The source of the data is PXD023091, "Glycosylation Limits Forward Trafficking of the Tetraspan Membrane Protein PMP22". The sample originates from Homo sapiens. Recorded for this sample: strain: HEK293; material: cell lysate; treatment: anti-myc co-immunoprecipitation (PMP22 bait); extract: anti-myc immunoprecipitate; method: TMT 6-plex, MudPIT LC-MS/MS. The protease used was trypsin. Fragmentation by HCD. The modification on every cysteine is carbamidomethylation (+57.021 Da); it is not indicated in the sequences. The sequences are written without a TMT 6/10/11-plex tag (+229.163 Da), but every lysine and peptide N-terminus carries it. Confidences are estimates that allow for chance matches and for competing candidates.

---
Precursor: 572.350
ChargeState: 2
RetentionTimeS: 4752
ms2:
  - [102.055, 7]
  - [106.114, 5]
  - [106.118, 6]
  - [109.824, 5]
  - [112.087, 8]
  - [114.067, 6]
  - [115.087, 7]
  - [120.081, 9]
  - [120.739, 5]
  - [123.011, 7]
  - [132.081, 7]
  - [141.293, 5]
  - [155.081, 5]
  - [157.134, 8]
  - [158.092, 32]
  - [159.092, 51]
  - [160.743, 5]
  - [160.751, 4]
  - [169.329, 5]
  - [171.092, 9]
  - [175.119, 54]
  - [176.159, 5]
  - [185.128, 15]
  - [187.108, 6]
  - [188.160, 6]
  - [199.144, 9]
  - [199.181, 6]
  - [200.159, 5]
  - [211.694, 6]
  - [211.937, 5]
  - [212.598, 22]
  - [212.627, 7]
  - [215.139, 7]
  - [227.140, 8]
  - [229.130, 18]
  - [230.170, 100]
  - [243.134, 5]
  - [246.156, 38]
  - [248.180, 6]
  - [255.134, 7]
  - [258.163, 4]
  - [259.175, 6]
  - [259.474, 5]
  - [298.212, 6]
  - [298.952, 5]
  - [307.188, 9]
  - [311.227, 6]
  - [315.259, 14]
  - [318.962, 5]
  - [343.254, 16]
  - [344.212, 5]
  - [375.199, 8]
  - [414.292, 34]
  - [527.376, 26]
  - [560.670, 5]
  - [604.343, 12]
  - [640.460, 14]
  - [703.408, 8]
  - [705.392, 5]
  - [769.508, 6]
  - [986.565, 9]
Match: IALLEEAR
Reliability: 80%
Not ruled out: LALLEEAR, 20%
These differ only by I and L, which have the same mass.
Assignments under the best match:
230.17,whole tag
175.12,y1
246.16,y2
414.29,b2
158.09,y1-NH3
527.38,b3
229.13,y2-NH3
343.25,b1
315.26,a1
640.46,b4
375.20,y3
112.09,immonium R-NH3
102.06,immonium E
298.21,ALL internal
769.51,b5